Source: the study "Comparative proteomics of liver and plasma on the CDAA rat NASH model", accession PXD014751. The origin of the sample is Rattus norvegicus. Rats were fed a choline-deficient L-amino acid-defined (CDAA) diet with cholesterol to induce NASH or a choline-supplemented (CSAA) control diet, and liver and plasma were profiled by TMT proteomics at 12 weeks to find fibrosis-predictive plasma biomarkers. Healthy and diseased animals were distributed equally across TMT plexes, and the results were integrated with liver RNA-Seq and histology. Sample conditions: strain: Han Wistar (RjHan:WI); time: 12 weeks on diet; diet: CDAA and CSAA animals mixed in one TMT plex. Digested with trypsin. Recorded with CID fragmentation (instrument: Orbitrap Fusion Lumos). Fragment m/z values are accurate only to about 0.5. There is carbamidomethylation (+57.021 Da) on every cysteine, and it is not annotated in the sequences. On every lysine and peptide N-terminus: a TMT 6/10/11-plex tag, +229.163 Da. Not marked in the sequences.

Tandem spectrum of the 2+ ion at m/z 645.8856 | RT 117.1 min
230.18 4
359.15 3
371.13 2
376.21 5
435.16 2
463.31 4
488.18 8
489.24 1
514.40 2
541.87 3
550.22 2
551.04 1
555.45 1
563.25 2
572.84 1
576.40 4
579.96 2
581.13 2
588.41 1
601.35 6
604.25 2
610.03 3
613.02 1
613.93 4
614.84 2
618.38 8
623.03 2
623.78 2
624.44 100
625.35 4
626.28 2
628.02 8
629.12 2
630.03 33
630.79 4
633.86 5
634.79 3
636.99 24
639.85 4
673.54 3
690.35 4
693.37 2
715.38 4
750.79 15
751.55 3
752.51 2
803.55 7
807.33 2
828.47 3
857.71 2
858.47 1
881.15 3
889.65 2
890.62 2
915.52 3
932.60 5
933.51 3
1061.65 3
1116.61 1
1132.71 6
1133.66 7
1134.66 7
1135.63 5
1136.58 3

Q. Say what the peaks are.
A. 376.21: y1, 463.31: y2, 576.40: y3, 690.35: y4, 803.55: y5, 932.60: y6, 488.18: b2, 601.35: b3, 715.38: b4, 828.47: b5, 636.99: prec-H2O++, 489.24: b2 iso1, 933.51: y6 iso1

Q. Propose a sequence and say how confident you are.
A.
  EEINLSK (prob. 99%)

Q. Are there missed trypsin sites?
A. None.

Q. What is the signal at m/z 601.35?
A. Peak m/z 601.35 -> b3: the first 3 residues (EEI), charge 1+.